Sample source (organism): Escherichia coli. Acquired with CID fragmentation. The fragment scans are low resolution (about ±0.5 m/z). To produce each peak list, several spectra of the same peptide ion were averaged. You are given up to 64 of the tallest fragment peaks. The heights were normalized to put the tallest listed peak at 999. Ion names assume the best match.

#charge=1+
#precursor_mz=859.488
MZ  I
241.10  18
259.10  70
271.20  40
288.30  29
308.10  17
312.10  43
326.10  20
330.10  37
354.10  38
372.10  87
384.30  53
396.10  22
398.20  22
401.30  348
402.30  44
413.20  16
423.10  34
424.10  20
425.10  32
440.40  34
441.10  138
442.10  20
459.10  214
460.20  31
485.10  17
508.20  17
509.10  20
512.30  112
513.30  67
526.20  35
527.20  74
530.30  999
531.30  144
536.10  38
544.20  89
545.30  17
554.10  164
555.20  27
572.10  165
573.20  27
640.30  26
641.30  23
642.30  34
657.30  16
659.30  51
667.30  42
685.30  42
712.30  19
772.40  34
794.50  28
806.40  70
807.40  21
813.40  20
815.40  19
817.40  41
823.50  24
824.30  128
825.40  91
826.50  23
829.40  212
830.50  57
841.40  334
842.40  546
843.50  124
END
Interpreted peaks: 530.30 y4+; 842.40 prec-NH3+; 401.30 y3+; 841.40 prec-H2O+; 459.10 b4+; 572.10 b5+; 554.10 b5-H2O+; 531.30 y4+ 13C; 441.10 b4-H2O+; 512.30 y4-H2O+; 544.20 a5+; 402.30 y3+ 13C; 460.20 b4+ 13C; 555.20 b5-H2O+ 13C; 573.20 b5+ 13C; 442.10 b4-H2O+ 13C
Rank 1: SLEEIIR
Certainty: very high, 99%
Lower-ranked matches: none
Mods: none
Formula: C37H66N10O13
Share of listed intensity explained: 62%
Bond coverage: 3 of 6